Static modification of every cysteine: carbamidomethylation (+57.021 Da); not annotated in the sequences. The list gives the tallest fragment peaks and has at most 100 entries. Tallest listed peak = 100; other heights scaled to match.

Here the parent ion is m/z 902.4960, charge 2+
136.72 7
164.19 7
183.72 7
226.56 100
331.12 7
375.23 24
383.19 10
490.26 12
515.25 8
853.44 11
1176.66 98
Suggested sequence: IASENLPLIYTVN[Deamidated]SLR
Probability correct: 45%
Lower-ranked matches: LASENLPLIYTVN[Deamidated]SLR (45%)
The sequence fits with Ile and with Leu.
Peak assignments (first sequence):
- internal SEN, 331.12
- y3, 375.23
- b4-H2O, 383.19
- y4, 490.26
- b5, 515.25
- y7, 853.44
- y10, 1176.66

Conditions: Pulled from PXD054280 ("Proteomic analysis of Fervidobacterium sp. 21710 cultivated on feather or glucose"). Sample details: organism: Fervidobacterium sp; strain: DSM 21710; genome: CP126500. Enzymatic digestion was performed using trypsin. Run on Orbitrap Exploris 480.